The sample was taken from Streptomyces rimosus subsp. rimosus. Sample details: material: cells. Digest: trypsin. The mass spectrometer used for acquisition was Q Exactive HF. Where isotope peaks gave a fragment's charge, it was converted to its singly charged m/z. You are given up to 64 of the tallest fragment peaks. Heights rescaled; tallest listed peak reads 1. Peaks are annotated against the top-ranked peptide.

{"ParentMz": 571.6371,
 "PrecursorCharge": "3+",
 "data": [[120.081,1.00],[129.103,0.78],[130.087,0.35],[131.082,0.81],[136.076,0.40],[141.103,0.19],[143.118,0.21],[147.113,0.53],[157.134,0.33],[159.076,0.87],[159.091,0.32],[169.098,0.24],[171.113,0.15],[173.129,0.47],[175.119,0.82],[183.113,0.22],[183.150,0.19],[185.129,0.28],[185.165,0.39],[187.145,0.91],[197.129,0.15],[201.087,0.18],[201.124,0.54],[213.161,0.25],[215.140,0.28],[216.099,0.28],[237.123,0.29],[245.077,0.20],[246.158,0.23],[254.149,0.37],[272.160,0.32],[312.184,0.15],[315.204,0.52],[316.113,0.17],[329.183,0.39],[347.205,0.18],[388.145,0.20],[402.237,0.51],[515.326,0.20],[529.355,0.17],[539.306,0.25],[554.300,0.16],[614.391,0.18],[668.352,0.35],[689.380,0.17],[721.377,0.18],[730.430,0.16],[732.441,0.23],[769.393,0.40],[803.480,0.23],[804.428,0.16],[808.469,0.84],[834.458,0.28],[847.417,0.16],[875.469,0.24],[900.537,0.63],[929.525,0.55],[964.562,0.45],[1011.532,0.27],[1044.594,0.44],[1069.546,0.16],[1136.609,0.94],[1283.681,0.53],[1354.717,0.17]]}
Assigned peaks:
| m/z | ion |
|---|---|
| 120.08 | imm. F |
| 1136.61 | y12 |
| 159.08 | b2 |
| 808.47 | y8 |
| 131.08 | a2 |
| 129.10 | y1-H2O |
| 201.12 | y2-NH3 |
| 147.11 | y1 |
| 1283.68 | y13 |
| 315.20 | y3 |
| 402.24 | y4 |
| 964.56 | y10 |
| 185.17 | VI-CO internal |
| 254.15 | b3-H2O |
| 130.09 | y1-NH3 |
| 157.13 | AL-CO internal |
| 272.16 | b3 |
| 185.13 | AL internal |
| 213.16 | VI internal |
| 169.10 | PA internal |
| 515.33 | y5 |
| 141.10 | PA-CO internal |
| 614.39 | y6 |
| 721.38 | y15++ |
| 1354.72 | y14 |
| 804.43 | y17-H2O++ |
Possible sequences:
1) SALSAFGDGVGHVISPAK, 99%
Modifications: none
Chemical formula: C76H121N21O24
Matched intensity: 51%
Bond coverage: 12 of 17
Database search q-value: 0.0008
Species: Streptomyces rimosus
Order not shown by the fragments: S1-A2, G7-D8, G9-V10, G11-H12, P16-A17